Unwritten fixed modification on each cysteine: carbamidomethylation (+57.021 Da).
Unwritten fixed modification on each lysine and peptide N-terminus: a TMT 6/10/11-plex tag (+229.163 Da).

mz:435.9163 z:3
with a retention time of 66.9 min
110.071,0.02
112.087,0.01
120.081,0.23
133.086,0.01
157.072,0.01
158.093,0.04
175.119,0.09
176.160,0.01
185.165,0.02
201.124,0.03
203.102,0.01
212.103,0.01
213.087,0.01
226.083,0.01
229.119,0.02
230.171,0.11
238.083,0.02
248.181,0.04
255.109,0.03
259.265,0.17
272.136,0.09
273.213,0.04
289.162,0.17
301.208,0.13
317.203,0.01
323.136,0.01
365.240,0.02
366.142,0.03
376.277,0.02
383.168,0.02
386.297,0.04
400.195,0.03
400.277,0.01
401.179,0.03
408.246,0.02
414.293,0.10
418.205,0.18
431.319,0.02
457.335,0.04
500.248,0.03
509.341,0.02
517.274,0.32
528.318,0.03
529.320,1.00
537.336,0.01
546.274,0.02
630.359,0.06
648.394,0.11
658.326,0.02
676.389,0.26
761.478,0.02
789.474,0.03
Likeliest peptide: AIDFLVENR
Estimated probability: 99%
PTMs: only the fixed ones | Monoisotopic mass: 1304.7291 Da | Precursor mass error: -1.6 ppm | Cleavages seen: 8 of 8 | From protein: Trigger factor (tig, P80698) | Species: Bacillus subtilis | Neutral mass: 1304.727 Da | Order not fixed by the main ion series: none
Labelled peaks:
y1	175.119
y2	289.162
y3	418.205
y4	517.274
y5	630.359
b1	301.208
b2	414.293
b3	529.320
b4	676.389
b5	789.474
y1-NH3	158.093
y2-NH3	272.136
y3-H2O	400.195
y3-NH3	401.179
y4-NH3	500.248
a1	273.213
a2	386.297
a4	648.394
a5	761.478
int. ID-CO	201.124
int. ID	229.119
R-NH3 immonium	112.087
F immonium	120.081
whole tag	230.171

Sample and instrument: This sample is of Bacillus subtilis PY79 origin. For digestion, trypsin was used. Instrument of acquisition: Orbitrap Fusion.